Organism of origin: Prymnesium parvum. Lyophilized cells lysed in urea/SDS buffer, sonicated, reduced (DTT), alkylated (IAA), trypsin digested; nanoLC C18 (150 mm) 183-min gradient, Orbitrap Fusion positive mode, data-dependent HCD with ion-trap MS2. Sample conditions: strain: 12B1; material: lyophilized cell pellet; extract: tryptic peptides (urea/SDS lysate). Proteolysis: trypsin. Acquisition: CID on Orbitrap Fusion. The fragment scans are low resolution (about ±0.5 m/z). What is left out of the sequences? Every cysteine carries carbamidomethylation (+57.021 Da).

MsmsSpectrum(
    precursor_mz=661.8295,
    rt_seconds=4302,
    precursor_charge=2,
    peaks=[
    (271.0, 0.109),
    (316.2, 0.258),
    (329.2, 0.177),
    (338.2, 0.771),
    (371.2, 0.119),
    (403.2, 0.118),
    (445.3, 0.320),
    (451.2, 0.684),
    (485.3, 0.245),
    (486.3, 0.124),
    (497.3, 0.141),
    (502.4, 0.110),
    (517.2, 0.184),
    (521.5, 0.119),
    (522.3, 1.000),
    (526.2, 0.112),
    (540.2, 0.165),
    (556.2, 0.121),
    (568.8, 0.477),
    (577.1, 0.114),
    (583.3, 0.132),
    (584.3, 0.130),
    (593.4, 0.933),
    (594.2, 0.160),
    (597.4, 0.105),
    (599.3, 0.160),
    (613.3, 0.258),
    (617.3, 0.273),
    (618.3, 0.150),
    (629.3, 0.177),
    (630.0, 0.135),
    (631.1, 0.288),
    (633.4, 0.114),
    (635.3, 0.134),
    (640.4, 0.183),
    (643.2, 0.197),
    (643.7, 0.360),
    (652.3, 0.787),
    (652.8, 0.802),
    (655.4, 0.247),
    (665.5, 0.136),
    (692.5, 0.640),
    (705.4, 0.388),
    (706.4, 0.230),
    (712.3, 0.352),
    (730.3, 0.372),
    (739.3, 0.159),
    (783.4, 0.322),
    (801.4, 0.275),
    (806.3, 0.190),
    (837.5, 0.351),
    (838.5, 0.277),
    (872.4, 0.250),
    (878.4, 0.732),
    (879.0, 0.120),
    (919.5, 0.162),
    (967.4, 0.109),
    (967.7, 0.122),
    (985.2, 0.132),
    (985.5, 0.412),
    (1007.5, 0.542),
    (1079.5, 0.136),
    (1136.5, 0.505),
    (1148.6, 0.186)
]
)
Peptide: SVEEGEVAALYR [confident, 99%]
Modified residues: none
Mass error: -5.2 ppm
Bond coverage: 9 of 11
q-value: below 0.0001
Taxon: Prymnesium parvum
Residues whose order the peaks leave open: S1-V2, G5-E6
Fragment ions:
mz,ion
316.2,b3
338.2,y2
445.3,b4
451.2,y3
522.3,y4
568.8,y10^2
593.4,y5
594.2,y5 isotope
613.3,b6-H2O
631.1,b6
652.8,precursor-H2O^2
692.5,y6
712.3,b7-H2O
730.3,b7
801.4,b8
872.4,b9
878.4,y8
967.4,b10-H2O
985.5,b10
1007.5,y9
1136.5,y10
1148.6,b11